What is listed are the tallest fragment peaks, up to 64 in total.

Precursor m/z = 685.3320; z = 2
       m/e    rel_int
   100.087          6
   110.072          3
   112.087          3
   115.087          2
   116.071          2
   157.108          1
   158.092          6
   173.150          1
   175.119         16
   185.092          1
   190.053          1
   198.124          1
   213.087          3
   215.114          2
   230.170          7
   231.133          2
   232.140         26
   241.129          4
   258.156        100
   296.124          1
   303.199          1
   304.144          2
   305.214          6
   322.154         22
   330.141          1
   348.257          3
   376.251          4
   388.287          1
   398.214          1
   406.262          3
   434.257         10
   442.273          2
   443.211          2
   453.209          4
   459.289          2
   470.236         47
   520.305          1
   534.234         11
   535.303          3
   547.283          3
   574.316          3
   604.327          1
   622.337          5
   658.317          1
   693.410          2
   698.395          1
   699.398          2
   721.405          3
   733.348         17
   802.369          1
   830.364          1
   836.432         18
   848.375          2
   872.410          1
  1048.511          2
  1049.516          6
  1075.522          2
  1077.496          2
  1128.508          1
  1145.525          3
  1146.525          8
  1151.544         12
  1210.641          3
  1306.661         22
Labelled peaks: 175.119 y1 +R, 322.154 y2 +M[+15.9949], 534.234 y4 +PD, 434.257 b1 +[+304.2071]-E, 535.303 b2 +T, 622.337 b3 +S, 721.405 b4 +V, 836.432 b5 +D, 1048.511 b7 +PD, 157.108 y1-H2O, 158.092 y1-NH3, 258.156 y2-CH4SO, 304.144 y2-H2O, 470.236 y4-CH4SO, 872.410 y8-CH4SO, 604.327 b3-H2O, 406.262 a1, 693.410 a4, 112.087 imm R-NH3, 305.214 intact tag
Sequence: [+304.2071]-ETSVDPDM[+15.9949]R
Match confidence: almost certain, 99%
Formula: C49[13C]7H93N13[15N]2O22S
Calculated mass: 1368.6516 Da
Mass error: -1.6 ppm
Protein match: Sepiapterin reductase (SPR, P35270)
Protein positions: 211-219
Species: Homo sapiens
Precursor neutral mass: 1368.649 Da

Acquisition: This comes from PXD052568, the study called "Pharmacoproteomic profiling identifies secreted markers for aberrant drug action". Derived from Homo sapiens. Experimental condition: strain: HepaRG. The digestion used trypsin.